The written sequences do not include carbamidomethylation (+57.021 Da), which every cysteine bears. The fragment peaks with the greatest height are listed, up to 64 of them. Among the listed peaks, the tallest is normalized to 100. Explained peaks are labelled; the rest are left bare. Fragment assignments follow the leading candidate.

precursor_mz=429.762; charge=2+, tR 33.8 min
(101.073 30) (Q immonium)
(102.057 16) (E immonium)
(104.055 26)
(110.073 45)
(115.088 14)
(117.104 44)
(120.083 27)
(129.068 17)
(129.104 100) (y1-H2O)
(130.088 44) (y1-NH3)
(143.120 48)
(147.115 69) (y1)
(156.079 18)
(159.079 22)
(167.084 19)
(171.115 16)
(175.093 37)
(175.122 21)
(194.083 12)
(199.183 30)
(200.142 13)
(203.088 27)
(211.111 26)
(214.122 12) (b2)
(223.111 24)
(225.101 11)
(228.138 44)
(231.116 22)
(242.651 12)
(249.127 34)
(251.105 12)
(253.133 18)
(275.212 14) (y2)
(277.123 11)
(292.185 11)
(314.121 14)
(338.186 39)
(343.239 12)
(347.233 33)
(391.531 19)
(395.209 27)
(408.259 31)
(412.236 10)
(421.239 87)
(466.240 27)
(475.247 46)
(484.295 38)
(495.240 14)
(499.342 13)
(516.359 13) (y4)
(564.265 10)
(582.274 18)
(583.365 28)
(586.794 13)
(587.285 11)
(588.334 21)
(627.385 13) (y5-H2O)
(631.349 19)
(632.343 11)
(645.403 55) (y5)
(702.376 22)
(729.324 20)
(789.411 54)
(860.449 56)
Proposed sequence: (carb)-GIEQLKK
Reliability: 0.80
Precursor neutral mass: 857.509 Da

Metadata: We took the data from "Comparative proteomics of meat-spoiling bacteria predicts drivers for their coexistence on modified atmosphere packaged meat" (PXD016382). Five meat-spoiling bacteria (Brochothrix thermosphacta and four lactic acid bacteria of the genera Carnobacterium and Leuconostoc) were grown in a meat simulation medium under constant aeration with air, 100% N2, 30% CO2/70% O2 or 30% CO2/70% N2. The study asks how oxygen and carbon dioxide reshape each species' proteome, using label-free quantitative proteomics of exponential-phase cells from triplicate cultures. The sample: material: bacterial cells; medium: meat simulation medium; time: exponential growth phase. Proteolytic enzyme: trypsin. Fragmentation: HCD; instrument: Q Exactive HF-X.